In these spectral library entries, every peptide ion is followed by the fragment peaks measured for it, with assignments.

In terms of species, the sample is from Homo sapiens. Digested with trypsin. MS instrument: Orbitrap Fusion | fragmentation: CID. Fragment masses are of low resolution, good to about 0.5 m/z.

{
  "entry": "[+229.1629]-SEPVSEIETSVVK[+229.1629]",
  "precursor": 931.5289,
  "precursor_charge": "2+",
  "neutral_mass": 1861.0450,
  "peak_mz": [317.14, 376.33, 418.32, 446.29, 475.35, 574.42, 614.28, 642.41, 661.49, 762.53, 770.78, 831.58, 843.39, 848.71, 853.16, 854.56, 858.49, 859.49, 873.64, 881.47, 889.86, 891.55, 892.65, 898.33, 898.94, 899.64, 900.61, 904.63, 905.53, 906.74, 909.73, 911.86, 913.60, 914.67, 919.83, 922.74, 944.73, 971.63, 1004.64, 1056.84, 1057.76, 1066.10, 1100.61, 1101.75, 1107.81, 1122.55, 1133.64, 1201.59, 1220.75, 1270.68, 1288.64, 1317.90, 1369.78, 1387.82, 1416.89, 1417.84, 1486.77, 1487.77, 1633.03, 1704.01, 1704.91, 1705.96, 1706.93, 1707.98],
  "I": [104, 462, 173, 549, 265, 108, 171, 245, 188, 400, 141, 106, 216, 132, 182, 164, 386, 105, 111, 165, 119, 354, 146, 141, 143, 201, 147, 239, 162, 144, 256, 154, 394, 141, 282, 392, 107, 220, 288, 164, 126, 107, 365, 144, 136, 124, 115, 174, 414, 122, 109, 119, 247, 148, 999, 425, 389, 125, 151, 141, 184, 178, 143, 203],
  "ion": ["b1", "y1", "a2", "b2", "y2", "y3", "", "b4", "y4", "y5", "", "", "", "", "", "", "b6", "b6+i", "", "", "", "y6", "y6+i", "", "", "", "", "", "", "", "", "", "", "", "", "parent-H2O²⁺", "", "b7", "y7", "", "", "", "b8", "b8+i", "", "", "y8", "b9", "y9", "b10-H2O", "b10", "", "b11-H2O", "b11", "y11", "y11+i", "b12", "b12+i", "", "", "", "", "", ""]
}
Assignment confidence: very high

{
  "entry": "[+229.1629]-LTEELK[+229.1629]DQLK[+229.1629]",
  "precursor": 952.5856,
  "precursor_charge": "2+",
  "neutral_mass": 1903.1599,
  "peak_mz": [376.23, 489.35, 490.27, 545.38, 558.94, 573.27, 577.42, 599.51, 600.35, 601.42, 617.45, 618.52, 644.42, 666.60, 702.40, 708.52, 715.46, 732.44, 765.29, 781.55, 844.59, 866.44, 869.37, 873.77, 874.87, 875.80, 888.55, 920.00, 921.77, 922.85, 924.54, 925.51, 926.30, 928.76, 930.96, 943.89, 964.95, 995.10, 1027.51, 1046.66, 1071.60, 1077.40, 1089.67, 1099.16, 1123.99, 1144.71, 1172.89, 1180.49, 1202.82, 1246.74, 1287.78, 1288.84, 1331.91, 1332.83, 1415.96, 1528.98, 1562.01, 1562.97, 1674.97, 1746.14, 1747.14, 1748.01, 1749.05, 1750.09],
  "I": [179, 70, 47, 57, 53, 72, 105, 100, 174, 82, 464, 96, 137, 139, 139, 83, 48, 181, 70, 118, 52, 53, 46, 239, 148, 208, 139, 98, 157, 60, 61, 108, 59, 75, 84, 115, 61, 79, 48, 71, 132, 80, 96, 87, 48, 86, 195, 53, 147, 91, 999, 242, 57, 66, 95, 71, 106, 73, 58, 170, 205, 173, 82, 145],
  "ion": ["y1", "y2", "", "", "", "b3", "", "y3-H2O", "y3-NH3", "y3-NH3+i", "y3", "y3+i", "b7²⁺", "y7²⁺", "b4", "b8²⁺", "y4-NH3", "y4", "", "y9²⁺", "", "", "", "", "", "", "", "", "", "", "", "", "", "", "", "parent-H2O²⁺", "", "", "", "", "", "", "y5", "", "", "", "b6", "", "y6", "", "b7", "b7+i", "y7", "", "b8", "b9", "y9", "y9+i", "", "", "", "", "", ""]
}
Assignment confidence: very high

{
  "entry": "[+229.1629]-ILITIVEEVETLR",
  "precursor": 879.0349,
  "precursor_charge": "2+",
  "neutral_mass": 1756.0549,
  "peak_mz": [315.36, 342.43, 343.30, 376.24, 389.27, 428.37, 456.29, 457.21, 569.48, 570.47, 617.39, 626.33, 652.55, 670.51, 709.94, 746.37, 765.60, 766.61, 783.61, 784.52, 795.66, 817.00, 831.06, 839.09, 843.40, 857.32, 858.44, 859.15, 868.20, 882.57, 901.54, 904.33, 905.56, 919.62, 923.83, 933.69, 965.20, 974.59, 975.52, 999.27, 1011.70, 1012.78, 1028.40, 1087.69, 1088.70, 1140.76, 1141.75, 1170.22, 1188.71, 1189.74, 1190.72, 1239.83, 1301.83, 1302.73, 1368.85, 1414.85, 1415.88, 1451.95, 1528.09, 1599.04, 1599.95, 1601.03, 1601.99, 1602.98],
  "I": [185, 69, 458, 106, 161, 77, 630, 72, 645, 209, 319, 81, 171, 376, 125, 408, 292, 70, 397, 109, 81, 159, 82, 95, 77, 303, 258, 109, 71, 166, 177, 76, 82, 72, 109, 70, 74, 547, 171, 78, 314, 183, 76, 377, 113, 421, 120, 74, 999, 448, 71, 162, 685, 206, 284, 915, 382, 85, 90, 71, 213, 257, 138, 67],
  "ion": ["a1", "", "b1", "", "y3", "a2", "b2", "b2+i", "b3", "b3+i", "y5", "", "b4-H2O", "b4", "", "y6", "b5-H2O", "", "b5", "b5+i", "", "", "", "", "", "", "", "", "", "b6", "", "", "", "", "", "", "", "y8", "y8+i", "", "b7", "b7+i", "", "y9", "y9+i", "b8", "b8+i", "", "y10", "y10+i", "", "b9", "y11", "y11+i", "b10", "y12", "y12+i", "b11-H2O", "", "", "", "", "", ""]
}
Assignment confidence: very high

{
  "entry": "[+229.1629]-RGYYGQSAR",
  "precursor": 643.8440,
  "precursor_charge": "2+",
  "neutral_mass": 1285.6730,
  "peak_mz": [230.07, 344.23, 345.20, 386.31, 472.34, 477.90, 518.52, 521.31, 530.20, 543.26, 545.28, 546.99, 548.65, 556.09, 556.97, 557.96, 564.55, 565.62, 566.29, 567.13, 583.38, 590.63, 595.97, 599.29, 603.51, 605.12, 605.88, 610.00, 611.21, 612.03, 612.88, 614.13, 615.05, 617.70, 618.58, 620.69, 622.10, 623.09, 625.54, 626.50, 627.52, 629.10, 635.49, 636.47, 685.39, 769.47, 844.40, 901.43, 902.46, 943.64, 954.51, 1024.54, 1041.57, 1042.54, 1084.67, 1085.55, 1112.56, 1113.62, 1114.60, 1115.55, 1129.67, 1130.65, 1131.72, 1132.57],
  "I": [18, 70, 25, 55, 193, 18, 15, 40, 40, 20, 27, 14, 17, 36, 76, 30, 21, 147, 128, 47, 13, 18, 14, 24, 17, 24, 15, 20, 13, 26, 14, 374, 16, 19, 40, 23, 18, 139, 76, 220, 45, 26, 999, 51, 19, 12, 16, 166, 102, 29, 19, 16, 15, 14, 34, 30, 100, 76, 16, 13, 50, 84, 46, 17],
  "ion": ["", "", "", "b1", "", "", "", "", "", "", "", "", "", "", "", "", "", "", "", "", "", "", "", "", "", "", "", "", "", "", "", "", "", "", "", "", "", "", "", "", "", "", "", "", "", "", "", "y8", "y8+i", "", "", "", "", "", "a8", "", "b8", "b8+i", "", "", "", "", "", ""]
}
Assignment confidence: very high

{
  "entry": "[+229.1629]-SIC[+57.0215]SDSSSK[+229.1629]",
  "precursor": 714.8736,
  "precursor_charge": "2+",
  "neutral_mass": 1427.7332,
  "peak_mz": [230.15, 317.19, 376.37, 430.29, 463.36, 550.46, 551.26, 556.97, 559.32, 563.56, 590.35, 592.68, 594.29, 637.41, 638.43, 649.90, 651.45, 652.54, 661.06, 665.64, 669.55, 671.41, 673.71, 674.56, 676.04, 677.46, 679.26, 681.84, 682.72, 683.88, 685.17, 686.17, 690.32, 692.52, 693.62, 694.84, 696.53, 697.36, 698.28, 700.11, 701.25, 702.09, 703.07, 703.82, 706.04, 752.41, 792.41, 793.36, 839.46, 840.59, 974.75, 975.52, 999.47, 1000.45, 1071.50, 1112.65, 1113.58, 1199.62, 1200.65, 1270.66, 1271.65, 1272.64, 1273.71, 1274.71],
  "I": [150, 211, 103, 144, 88, 93, 85, 96, 85, 103, 96, 122, 80, 999, 267, 135, 216, 85, 109, 91, 201, 104, 88, 80, 120, 93, 126, 214, 384, 188, 98, 106, 83, 134, 237, 262, 347, 733, 167, 97, 859, 363, 83, 135, 505, 113, 945, 382, 153, 86, 648, 95, 366, 167, 113, 131, 133, 146, 96, 230, 499, 539, 296, 133],
  "ion": ["", "b1", "y1", "b2", "y2", "y3", "", "y8²⁺", "", "", "b3", "", "", "y4", "y4+i", "", "", "", "", "", "", "", "", "", "", "b4", "", "", "", "", "", "", "", "", "", "", "", "", "", "", "", "", "", "", "parent-H2O²⁺", "y5", "b5", "b5+i", "y6", "y6+i", "", "", "y7", "y7+i", "", "y8", "", "", "", "", "", "", "", ""]
}
Assignment confidence: very high